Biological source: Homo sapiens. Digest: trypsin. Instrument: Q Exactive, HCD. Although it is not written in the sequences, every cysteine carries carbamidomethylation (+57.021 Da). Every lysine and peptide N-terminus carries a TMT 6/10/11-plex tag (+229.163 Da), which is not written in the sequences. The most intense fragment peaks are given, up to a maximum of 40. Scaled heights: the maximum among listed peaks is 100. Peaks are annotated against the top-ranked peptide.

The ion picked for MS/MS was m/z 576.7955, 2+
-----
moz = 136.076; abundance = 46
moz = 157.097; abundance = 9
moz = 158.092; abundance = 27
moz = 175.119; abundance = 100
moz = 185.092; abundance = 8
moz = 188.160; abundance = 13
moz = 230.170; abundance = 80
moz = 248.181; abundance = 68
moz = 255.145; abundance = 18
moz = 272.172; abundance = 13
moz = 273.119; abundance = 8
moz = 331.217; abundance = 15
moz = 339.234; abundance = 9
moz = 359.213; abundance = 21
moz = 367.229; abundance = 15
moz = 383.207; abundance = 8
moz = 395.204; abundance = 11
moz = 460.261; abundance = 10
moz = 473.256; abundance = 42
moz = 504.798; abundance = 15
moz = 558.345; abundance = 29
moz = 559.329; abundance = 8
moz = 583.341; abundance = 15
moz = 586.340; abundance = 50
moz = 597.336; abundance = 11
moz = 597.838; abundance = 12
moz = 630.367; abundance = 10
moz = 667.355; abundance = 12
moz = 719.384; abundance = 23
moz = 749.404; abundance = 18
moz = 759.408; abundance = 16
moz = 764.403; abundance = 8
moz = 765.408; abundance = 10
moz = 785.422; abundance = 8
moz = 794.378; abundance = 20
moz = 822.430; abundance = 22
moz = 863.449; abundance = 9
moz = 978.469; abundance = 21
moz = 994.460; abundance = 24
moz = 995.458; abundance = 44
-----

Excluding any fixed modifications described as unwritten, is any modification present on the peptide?
Negative.

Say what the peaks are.
175.119 -> y1 +R; 794.378 -> y6; 359.213 -> b1 +E; 473.256 -> b2 +N; 586.340 -> b3 +L; 749.404 -> b4 +Y; 863.449 -> b5 +N; 978.469 -> b6 +D; 158.092 -> y1-NH3; 273.119 -> y2-NH3; 331.217 -> a1; 558.345 -> a3; 136.076 -> immonium Y; 230.170 -> cleaved tag

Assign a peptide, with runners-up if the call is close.
ENLYNDR, probability 98%